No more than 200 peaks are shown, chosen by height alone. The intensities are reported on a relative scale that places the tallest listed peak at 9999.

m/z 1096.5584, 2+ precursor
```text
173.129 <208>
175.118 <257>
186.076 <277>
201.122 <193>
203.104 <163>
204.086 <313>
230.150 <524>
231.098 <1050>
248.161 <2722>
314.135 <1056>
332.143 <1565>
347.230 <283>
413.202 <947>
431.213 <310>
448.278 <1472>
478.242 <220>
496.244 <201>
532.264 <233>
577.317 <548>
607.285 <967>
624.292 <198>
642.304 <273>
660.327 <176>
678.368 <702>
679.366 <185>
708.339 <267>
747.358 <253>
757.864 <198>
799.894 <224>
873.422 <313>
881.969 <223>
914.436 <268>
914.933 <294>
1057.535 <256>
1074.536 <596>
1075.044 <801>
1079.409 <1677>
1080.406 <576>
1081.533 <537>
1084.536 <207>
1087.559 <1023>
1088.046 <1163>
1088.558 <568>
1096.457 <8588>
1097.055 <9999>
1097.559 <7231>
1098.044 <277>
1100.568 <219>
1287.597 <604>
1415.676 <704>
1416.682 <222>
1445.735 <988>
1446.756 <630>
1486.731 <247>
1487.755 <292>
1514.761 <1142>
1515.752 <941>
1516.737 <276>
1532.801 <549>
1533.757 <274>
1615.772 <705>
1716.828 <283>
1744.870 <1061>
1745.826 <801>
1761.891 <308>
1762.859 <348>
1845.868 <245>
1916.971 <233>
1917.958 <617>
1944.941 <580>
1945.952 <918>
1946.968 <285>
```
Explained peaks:
mz,ion
248.161,y2 +TK
347.230,y3 +V
448.278,y4 +T
577.317,y5 +E
678.368,y6 +T
1445.735,y13
1532.801,y14 +S
1761.891,y16 +TQ
231.098,b2 +TE
332.143,b3 +T
431.213,b4 +V
532.264,b5 +T
660.327,b6 +Q
747.358,b7 +S
1057.535,b10 +PGR
1287.597,b12 +TE
1415.676,b13 +Q
708.339,b13²⁺
1514.761,b14 +V
757.864,b14²⁺
1615.772,b15 +T
1845.868,b17 +ET
1944.941,b18 +V
230.150,y2-H2O
1744.870,y16-NH3
314.135,b3-H2O
413.202,b4-H2O
642.304,b6-H2O
799.894,b15-NH3²⁺
914.436,b17-H2O²⁺
203.104,a2
1087.559,parent-H2O²⁺
1088.046,parent-NH3²⁺
173.129,int TV-CO
201.122,int TV
679.366,y6 isotope
914.933,b17-H2O²⁺ isotope
1416.682,b13 isotope
1515.752,b14 isotope
1945.952,b18 isotope
1946.968,b18 2nd isotope
Sequence: TETVTQSPGRTEQVTETVTK (0.99)
Modified residues: none
Calculated mass: 2191.0968 Da
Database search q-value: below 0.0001
Order taken from the database: T1-E2, P8-R10, T11-E12, T19-K20

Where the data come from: The sample was prepared from Dreissena polymorpha. The proteins underwent trypsin digestion. The instrument was Q Exactive.